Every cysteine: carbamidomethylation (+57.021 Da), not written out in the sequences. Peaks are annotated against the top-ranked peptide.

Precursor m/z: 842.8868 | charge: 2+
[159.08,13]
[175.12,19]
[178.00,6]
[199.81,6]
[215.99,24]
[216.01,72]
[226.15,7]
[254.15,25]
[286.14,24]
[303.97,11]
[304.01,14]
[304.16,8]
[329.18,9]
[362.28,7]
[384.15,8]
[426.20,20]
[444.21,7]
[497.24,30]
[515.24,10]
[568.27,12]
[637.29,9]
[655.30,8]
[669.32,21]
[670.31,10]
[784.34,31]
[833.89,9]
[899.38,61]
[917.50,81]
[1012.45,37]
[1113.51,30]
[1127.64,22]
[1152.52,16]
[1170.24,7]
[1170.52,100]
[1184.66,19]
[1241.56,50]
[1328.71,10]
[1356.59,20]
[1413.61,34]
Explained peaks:
b(2): 159.08
y(1): 175.12
b(3)-H2O: 254.15
internal LGD: 286.14
y(2): 304.16
b(4): 329.18
b(5)-H2O: 426.20
b(5): 444.21
b(6)-H2O: 497.24
b(6): 515.24
y(4): 568.27
b(8)-H2O: 655.30
y(5): 669.32
y(6): 784.34
parent-H2O^2: 833.89
y(7): 899.38
y(8): 1012.45
y(9): 1113.51
y(10)-H2O: 1152.52
y(10): 1170.52
y(11): 1241.56
y(12): 1356.59
y(13): 1413.61
Best candidate: GTLGDAGTLDDTTYER, probability 0.99
Chemical formula: C69H109N19O30; Calculated monoisotopic mass: 1683.7588 Da; Precursor error: +0.2 ppm; Explained intensity: 66%; Bonds covered: 13 of 15; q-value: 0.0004; From protein: Frataxin, mitochondrial (FXN, Q05B87); Protein positions: 83-98; Protein's organism: Bos taurus; Cleavage: one end was not made by the enzyme; Residues the ladder does not order: G1-T2, T13-Y14

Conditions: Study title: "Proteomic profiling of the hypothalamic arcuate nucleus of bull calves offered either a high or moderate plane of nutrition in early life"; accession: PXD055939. Sample species: Bos taurus. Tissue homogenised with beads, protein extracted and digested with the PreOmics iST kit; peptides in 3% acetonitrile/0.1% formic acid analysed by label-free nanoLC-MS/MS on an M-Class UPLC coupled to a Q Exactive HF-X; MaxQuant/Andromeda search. Sample conditions: material: hypothalamic arcuate nucleus. Digestion of the proteins employed trypsin. The experiment used HCD for fragmentation.